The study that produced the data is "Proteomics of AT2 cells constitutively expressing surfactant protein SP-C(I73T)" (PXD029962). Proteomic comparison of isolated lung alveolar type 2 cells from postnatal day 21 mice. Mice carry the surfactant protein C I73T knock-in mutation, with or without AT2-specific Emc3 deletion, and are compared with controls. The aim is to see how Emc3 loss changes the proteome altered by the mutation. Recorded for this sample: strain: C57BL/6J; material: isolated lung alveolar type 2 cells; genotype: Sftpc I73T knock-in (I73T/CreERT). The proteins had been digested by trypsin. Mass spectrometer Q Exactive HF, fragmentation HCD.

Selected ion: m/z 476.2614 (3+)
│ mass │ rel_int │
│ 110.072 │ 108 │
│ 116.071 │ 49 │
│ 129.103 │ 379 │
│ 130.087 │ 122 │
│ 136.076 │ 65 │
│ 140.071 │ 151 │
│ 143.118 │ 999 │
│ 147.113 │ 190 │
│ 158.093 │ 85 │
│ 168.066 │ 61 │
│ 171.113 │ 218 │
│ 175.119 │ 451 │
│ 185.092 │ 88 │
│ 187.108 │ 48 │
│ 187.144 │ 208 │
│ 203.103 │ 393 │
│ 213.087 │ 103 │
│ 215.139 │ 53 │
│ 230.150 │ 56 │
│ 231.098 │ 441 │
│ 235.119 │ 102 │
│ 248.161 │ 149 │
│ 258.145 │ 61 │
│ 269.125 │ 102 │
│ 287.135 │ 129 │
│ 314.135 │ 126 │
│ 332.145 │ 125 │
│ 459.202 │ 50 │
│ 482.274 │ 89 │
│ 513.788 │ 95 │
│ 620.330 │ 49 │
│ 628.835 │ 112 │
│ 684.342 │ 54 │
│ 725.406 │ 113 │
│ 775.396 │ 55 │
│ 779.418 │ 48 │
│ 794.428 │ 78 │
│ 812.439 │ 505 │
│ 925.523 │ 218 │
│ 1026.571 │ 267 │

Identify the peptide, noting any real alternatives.
AVTETLSSRPHTK
Match confidence: firm, 99%

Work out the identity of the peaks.
110.072 -> imm H | 116.071 -> y2-NH3++ | 129.103 -> y1-H2O | 130.087 -> y1-NH3 | 143.118 -> a2 | 147.113 -> y1 | 171.113 -> b2 | 187.144 -> TL-CO internal | 203.103 -> TE-CO internal | 213.087 -> TE-H2O internal | 215.139 -> TL internal | 230.150 -> y2-H2O | 231.098 -> TE internal | 235.119 -> PH internal | 248.161 -> y2 | 314.135 -> TET-H2O internal | 332.145 -> TET internal | 482.274 -> y4 | 513.788 -> y9++ | 628.835 -> y11++ | 725.406 -> y6 | 794.428 -> y7-H2O | 812.439 -> y7 | 925.523 -> y8 | 1026.571 -> y9

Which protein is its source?
Mucin-2 (Muc5b, E9Q5I3), residues 1827 to 1839.